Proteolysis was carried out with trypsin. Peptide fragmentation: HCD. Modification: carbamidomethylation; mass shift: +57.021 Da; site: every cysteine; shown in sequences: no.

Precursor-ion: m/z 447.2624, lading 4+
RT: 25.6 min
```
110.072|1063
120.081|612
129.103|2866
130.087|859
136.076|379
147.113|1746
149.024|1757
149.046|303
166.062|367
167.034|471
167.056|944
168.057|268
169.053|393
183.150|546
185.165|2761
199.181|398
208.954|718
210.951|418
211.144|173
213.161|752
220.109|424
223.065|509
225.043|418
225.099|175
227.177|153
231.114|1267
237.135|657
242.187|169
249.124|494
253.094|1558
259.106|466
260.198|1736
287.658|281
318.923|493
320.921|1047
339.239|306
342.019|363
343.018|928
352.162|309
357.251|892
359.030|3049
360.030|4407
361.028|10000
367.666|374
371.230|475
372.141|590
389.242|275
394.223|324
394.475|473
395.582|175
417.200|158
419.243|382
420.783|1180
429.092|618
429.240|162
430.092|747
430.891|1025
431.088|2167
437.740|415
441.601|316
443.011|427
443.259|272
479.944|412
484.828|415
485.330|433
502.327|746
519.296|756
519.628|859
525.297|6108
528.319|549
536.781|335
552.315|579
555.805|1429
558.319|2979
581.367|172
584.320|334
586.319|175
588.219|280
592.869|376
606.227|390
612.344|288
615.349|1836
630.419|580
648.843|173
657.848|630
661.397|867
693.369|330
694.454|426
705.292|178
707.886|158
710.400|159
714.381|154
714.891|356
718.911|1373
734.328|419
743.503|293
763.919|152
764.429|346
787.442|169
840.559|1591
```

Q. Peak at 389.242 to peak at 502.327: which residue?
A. For a gap of 113.085, the match is leucine or isoleucine (L/I), with residue mass 113.084.

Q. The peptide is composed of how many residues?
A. Peptide length = 15 residues.

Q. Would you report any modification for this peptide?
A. None to report.

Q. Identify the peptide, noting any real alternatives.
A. IVHDHSEKPLKIELK, firm

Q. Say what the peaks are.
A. 110.072 [immonium H], 129.103 [y1-H2O], 130.087 [y1-NH3], 147.113 [y1], 185.165 [a2], 213.161 [b2], 242.187 [y2-H2O], 260.198 [y2], 339.239 [int(KPL)], 352.162 [int(VHD)], 371.230 [y3-H2O], 389.242 [y3], 394.223 [y13 4+], 394.475 [y13 4+ 13C], 395.582 [y10 3+], 420.783 [y7 2+], 443.011 [p-NH3 4+], 443.259 [p-NH3 4+ 13C], 484.828 [y8 2+], 485.330 [y8 2+ 13C], 502.327 [y4], 525.297 [y13 3+], 558.319 [y14 3+], 581.367 [int(PLKIE)], 592.869 [y10 2+], 630.419 [y5], 661.397 [y11 2+], 694.454 [int(PLKIEL)], 710.400 [y12-NH3 2+], 718.911 [y12 2+], 743.503 [y6], 763.919 [b13 2+], 787.442 [y13 2+], 840.559 [y7]